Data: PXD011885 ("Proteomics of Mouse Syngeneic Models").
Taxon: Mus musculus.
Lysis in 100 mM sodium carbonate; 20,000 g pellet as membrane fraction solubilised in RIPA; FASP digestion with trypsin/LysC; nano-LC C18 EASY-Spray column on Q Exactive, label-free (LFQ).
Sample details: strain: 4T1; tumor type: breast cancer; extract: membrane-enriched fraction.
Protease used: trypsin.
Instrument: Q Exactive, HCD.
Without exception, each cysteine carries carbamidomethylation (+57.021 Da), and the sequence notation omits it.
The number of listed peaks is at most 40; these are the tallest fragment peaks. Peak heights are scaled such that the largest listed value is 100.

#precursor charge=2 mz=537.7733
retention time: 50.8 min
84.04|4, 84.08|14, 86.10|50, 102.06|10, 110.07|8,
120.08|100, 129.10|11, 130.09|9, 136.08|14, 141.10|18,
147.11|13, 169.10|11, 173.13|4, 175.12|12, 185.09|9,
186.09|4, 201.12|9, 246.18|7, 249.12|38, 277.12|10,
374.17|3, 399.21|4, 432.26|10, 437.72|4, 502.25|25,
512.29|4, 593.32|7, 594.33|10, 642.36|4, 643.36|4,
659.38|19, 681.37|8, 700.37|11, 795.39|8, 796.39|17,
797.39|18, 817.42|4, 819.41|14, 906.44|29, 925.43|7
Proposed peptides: {"APSCGGIGSLR": "confident, 99%"}
Mods: only the fixed ones; Molecular formula: C43H75N15O15S; Monoisotopic mass: 1073.5288 Da; Error: +3.0 ppm; Backbone bonds with an ion: 5 of 10; Species: Mus musculus; Measured neutral mass: 1073.532 Da; Order not fixed by the main ion series: S3-C4, G5-I7, G8-L10
Fragment matches:
86.10	imm L/I
141.10	a(2)
169.10	b(2)
175.12	y(1)
432.26	y(4)
502.25	y(10) 2+
642.36	y(7)-NH3
659.38	y(7)
906.44	y(9)